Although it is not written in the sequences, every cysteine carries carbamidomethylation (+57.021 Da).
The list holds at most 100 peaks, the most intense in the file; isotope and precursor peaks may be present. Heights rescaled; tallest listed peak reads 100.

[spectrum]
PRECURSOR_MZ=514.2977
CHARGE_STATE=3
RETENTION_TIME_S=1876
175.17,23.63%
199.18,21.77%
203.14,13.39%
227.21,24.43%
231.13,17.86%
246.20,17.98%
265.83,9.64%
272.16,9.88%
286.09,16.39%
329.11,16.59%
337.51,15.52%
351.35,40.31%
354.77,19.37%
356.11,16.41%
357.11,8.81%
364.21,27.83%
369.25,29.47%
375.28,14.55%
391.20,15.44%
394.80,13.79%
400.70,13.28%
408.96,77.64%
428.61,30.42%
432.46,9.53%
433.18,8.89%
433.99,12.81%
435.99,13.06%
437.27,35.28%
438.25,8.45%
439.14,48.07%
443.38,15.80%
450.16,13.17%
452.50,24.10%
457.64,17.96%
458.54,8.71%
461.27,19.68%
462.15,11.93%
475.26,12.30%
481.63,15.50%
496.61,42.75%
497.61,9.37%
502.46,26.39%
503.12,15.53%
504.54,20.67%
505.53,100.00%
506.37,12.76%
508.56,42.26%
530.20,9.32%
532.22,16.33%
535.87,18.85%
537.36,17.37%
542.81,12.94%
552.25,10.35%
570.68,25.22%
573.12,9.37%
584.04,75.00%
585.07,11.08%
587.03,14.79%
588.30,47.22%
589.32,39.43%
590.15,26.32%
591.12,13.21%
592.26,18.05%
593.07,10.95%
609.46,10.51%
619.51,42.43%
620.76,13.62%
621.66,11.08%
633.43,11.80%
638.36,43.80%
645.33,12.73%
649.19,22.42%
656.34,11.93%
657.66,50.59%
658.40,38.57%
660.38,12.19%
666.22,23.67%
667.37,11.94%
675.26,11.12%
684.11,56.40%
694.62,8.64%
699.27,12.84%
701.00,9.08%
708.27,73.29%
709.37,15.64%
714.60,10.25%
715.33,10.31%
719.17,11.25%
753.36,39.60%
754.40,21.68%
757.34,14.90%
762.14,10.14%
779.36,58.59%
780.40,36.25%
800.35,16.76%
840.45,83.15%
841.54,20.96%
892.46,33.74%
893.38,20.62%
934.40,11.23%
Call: LLHSHISDTSVVVK(+6)
ID confidence: high, 99%
Modified residues: a heavy SILAC label on K14 | Elemental formula: C62[13C]6H115N19O21 | Monoisotopic mass: 1539.8716 Da | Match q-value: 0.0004 | Protein's organism: Mus musculus
Fragment assignments: 840.45 y8, 657.66 y12^2+, 439.14 y12^3+, 588.30 b5, 638.36 y6, 508.56 p-18^3+, 351.35 y3 or b6^2+, 753.36 y7, 364.21 b3, 227.21 b2, 452.50 b8^2+, 199.18 a2, 754.40 y7 13C, 841.54 y8 13C, 537.36 y5, 394.80 b7^2+, 645.33 b12^2+, 714.60 y13^2+

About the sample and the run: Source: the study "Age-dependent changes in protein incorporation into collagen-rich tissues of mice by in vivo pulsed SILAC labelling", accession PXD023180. Sample from Mus musculus. The sample: treatment: pulsed SILAC heavy lysine diet. Protease: trypsin. Fragmentation by CID. MS2 resolution: low (0.5 m/z tolerance).